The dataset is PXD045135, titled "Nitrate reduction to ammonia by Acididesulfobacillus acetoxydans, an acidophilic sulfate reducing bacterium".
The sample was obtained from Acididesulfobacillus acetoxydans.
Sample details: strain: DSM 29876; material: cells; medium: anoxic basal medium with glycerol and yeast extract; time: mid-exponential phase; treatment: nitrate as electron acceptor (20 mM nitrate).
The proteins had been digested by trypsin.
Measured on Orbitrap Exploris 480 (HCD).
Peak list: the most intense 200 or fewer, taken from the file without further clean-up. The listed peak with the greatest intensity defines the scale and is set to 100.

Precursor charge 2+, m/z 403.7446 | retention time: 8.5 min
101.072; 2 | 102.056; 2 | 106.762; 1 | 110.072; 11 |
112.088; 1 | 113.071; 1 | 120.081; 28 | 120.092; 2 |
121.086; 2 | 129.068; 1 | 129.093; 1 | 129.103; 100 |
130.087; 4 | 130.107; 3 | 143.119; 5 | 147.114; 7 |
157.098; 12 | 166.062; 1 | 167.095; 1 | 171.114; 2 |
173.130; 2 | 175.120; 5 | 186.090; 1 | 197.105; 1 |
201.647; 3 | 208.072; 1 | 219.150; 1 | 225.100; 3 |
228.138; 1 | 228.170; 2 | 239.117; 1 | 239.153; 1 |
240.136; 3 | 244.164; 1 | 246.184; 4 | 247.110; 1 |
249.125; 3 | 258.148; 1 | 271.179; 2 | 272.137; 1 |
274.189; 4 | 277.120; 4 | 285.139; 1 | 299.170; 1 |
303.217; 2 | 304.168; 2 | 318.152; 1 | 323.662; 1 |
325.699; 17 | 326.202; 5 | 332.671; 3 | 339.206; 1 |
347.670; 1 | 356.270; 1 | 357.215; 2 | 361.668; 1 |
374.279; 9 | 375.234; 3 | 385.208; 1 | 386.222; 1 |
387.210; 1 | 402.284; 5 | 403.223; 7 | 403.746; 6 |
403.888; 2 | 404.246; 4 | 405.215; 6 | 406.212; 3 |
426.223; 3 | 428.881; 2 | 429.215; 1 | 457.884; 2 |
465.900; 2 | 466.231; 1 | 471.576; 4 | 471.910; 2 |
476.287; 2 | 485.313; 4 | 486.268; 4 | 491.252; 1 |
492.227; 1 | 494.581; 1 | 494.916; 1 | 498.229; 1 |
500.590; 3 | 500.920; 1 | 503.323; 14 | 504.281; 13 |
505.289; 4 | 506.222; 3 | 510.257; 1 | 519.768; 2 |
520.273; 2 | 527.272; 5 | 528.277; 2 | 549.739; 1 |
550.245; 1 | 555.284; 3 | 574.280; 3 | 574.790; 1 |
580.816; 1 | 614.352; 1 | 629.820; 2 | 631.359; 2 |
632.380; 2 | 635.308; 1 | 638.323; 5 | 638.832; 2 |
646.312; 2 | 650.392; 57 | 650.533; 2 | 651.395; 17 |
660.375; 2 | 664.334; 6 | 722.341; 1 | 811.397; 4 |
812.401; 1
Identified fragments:
147.114	y1
246.184	y2
374.279	y3
503.323	y4
650.392	y5
325.699	y5^2+
375.234	y6^2+
157.098	b2
304.168	b3
660.375	b6
130.087	y1-NH3
228.170	y2-H2O
356.270	y3-H2O
485.313	y4-H2O
632.380	y5-H2O
129.103	a2
403.746	p^2+
240.136	int. EK-H2O
249.125	int. FE-CO
258.148	int. EK
277.120	int. FE
339.206	int. EKV-H2O
357.215	int. EKV
405.215	int. FEK
504.281	int. VFEK
102.056	immonium E
120.081	immonium F
121.086	immonium F isotope
130.107	a2 isotope
326.202	y5^2+ isotope
404.246	p^2+ isotope
505.289	int. VFEK isotope
651.395	y5 isotope
Match: GVFEKVK
Confidence in the match: confident
Mods: none | Precursor error: +6.0 ppm | Matched intensity: 66% | From protein: Acyl carrier protein (acpP, A0A8S0XCP7) | Organism: Acididesulfobacillus acetoxydans | Residues the ladder does not order: none